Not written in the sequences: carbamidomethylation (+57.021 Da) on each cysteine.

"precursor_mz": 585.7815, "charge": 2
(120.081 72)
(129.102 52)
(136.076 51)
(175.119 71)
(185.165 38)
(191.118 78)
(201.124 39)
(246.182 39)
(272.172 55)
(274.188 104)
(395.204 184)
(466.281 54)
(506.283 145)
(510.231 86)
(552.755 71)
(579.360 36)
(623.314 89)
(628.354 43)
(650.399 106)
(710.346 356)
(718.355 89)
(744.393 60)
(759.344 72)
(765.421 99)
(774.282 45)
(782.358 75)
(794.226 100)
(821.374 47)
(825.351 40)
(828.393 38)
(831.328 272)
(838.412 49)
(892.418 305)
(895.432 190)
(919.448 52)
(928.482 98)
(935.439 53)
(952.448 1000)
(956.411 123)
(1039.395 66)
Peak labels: y1 at 175.119, y3 at 395.204, y4 at 510.231, y5 at 623.314, y6 at 710.346, y7 at 838.412, y8 at 895.432, y9 at 952.448, y7-17 at 821.374, a2 at 191.118, internal SL at 201.124, imm F at 120.081, imm Y at 136.076
Proposed peptide: AFGGQSLDYGR
Probability: 99%
Runners-up: none close
Formula: C51H75N15O17
Theoretical neutral mass: 1169.5465 Da
Mass error: +1.6 ppm
Intensity explained: 50%
Cleavages seen: 8 of 10
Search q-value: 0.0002
Measured neutral mass: 1169.548 Da

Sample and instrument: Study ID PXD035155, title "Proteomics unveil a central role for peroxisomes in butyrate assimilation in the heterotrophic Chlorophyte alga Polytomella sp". The sample is from Polytomella sp. SAG 198.80. Sample details: strain: SAG 198.80; material: cells; medium: HBP medium with butyrate (1 gC/L); time: exponential growth phase. The digestion used trypsin. Mass spectrometer: Q Exactive HF.